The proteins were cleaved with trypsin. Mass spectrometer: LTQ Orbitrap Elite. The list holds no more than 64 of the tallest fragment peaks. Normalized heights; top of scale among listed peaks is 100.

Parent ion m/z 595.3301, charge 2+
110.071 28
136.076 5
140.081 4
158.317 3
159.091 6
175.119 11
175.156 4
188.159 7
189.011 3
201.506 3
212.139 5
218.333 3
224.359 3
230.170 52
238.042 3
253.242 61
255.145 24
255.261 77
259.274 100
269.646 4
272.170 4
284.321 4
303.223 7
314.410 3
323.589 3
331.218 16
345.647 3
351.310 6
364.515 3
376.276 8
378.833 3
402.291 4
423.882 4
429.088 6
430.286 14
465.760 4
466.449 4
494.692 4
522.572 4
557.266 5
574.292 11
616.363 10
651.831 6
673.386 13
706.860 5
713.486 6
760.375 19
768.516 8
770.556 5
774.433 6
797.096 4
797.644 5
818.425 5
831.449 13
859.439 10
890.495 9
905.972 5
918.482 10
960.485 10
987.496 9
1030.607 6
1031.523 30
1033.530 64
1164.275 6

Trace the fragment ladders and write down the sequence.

The precursor m/z of 595.3301 at charge 2+ translates to a neutral mass of 1188.646 Da.

y series (read from the C-terminus; start 19.018, water plus a proton):
y1 175.119: +156.101 = R
y2 272.170: +97.051 = P
y? 574.292: +302.122 = a gap, left open
y? 760.375: +186.083 = W
y? 859.439: +99.064 = V
Subtract the last y ion from the whole peptide (MH+): 330.21 = T with the terminal +229.16

b ladder as read from the N-terminus, with a proton (1.007) as the base:
b1 331.218: +330.211 = T with the terminal +229.16
b2 430.286: +99.068 = V
b3 616.363: +186.077 = W
b4 673.386: +57.023 = G
b5 774.433: +101.047 = T
b6 831.449: +57.016 = G
b7 918.482: +87.033 = S
Gap between the last b ion and the whole peptide (MH+, less water): 253.16 = a gap that fits P + R (order open)

With a calculated mass of 1188.645 Da, [+229.1629]-TVWGTGSPR is the matched peptide.

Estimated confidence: 0.99
Explained peaks: 175.119 y(1); 272.170 y(2); 574.292 y(6); 760.375 y(7); 859.439 y(8); 331.218 b(1); 430.286 b(2); 616.363 b(3); 673.386 b(4); 774.433 b(5); 831.449 b(6); 918.482 b(7); 255.145 y(2)-17; 557.266 y(6)-17; 303.223 a(1); 402.291 a(2); 890.495 a(7); 159.091 immonium W; 230.170 whole tag